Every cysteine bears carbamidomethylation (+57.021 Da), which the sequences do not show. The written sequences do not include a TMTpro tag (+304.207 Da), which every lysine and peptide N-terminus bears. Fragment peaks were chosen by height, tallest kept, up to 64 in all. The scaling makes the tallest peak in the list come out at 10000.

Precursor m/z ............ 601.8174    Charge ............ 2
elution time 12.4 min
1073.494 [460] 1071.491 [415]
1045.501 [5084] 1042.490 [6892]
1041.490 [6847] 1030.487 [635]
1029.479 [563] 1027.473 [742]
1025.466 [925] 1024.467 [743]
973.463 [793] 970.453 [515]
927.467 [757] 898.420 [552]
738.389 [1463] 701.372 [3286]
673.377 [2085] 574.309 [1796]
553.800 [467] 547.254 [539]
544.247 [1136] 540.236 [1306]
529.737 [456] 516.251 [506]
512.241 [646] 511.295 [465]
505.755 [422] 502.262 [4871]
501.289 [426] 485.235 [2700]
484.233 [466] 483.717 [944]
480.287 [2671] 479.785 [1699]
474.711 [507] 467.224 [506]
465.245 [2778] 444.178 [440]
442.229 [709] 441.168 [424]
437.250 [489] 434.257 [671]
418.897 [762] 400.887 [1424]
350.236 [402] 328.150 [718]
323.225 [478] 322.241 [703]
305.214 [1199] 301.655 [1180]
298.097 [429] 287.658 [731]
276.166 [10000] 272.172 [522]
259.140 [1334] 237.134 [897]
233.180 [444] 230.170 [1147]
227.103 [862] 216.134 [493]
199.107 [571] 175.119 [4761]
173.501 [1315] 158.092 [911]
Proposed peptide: CHVPETR
Confidence: favoured
Measured neutral mass: 1201.620 Da
Explained peaks:
1073.494 [460] [unknown] 1071.491 [415] [unknown]
1045.501 [5084] [unknown] 1042.490 [6892] [unknown]
1041.490 [6847] [unknown] 1030.487 [635] [unknown]
1029.479 [563] [unknown] 1027.473 [742] [unknown]
1025.466 [925] [unknown] 1024.467 [743] [unknown]
973.463 [793] [unknown] 970.453 [515] [unknown]
927.467 [757] [b5] 898.420 [552] [unknown]
738.389 [1463] [y6] 701.372 [3286] [b3]
673.377 [2085] [a3] 574.309 [1796] [a2]
553.800 [467] [unknown] 547.254 [539] [unknown]
544.247 [1136] [unknown] 540.236 [1306] [unknown]
529.737 [456] [unknown] 516.251 [506] [unknown]
512.241 [646] [unknown] 511.295 [465] [unknown]
505.755 [422] [b6-H2O 2+] 502.262 [4871] [y4]
501.289 [426] [unknown] 485.235 [2700] [y4-NH3]
484.233 [466] [unknown] 483.717 [944] [unknown]
480.287 [2671] [unknown] 479.785 [1699] [unknown]
474.711 [507] [unknown] 467.224 [506] [unknown]
465.245 [2778] [b1] 444.178 [440] [unknown]
442.229 [709] [unknown] 441.168 [424] [unknown]
437.250 [489] [a1] 434.257 [671] [unknown]
418.897 [762] [unknown] 400.887 [1424] [unknown]
350.236 [402] [unknown] 328.150 [718] [int. PET]
323.225 [478] [unknown] 322.241 [703] [unknown]
305.214 [1199] [tag ion] 301.655 [1180] [unknown]
298.097 [429] [unknown] 287.658 [731] [unknown]
276.166 [10000] [y2] 272.172 [522] [unknown]
259.140 [1334] [y2-NH3] 237.134 [897] [int. HV]
233.180 [444] [unknown] 230.170 [1147] [unknown]
227.103 [862] [int. PE] 216.134 [493] [unknown]
199.107 [571] [int. PE-CO] 175.119 [4761] [y1]
173.501 [1315] [unknown] 158.092 [911] [y1-NH3]

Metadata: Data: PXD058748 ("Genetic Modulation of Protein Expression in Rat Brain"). The sample material stems from Rattus norvegicus. The enzyme used for digestion was trypsin. Fragmentation was carried out by HCD, with Orbitrap Fusion as the instrument.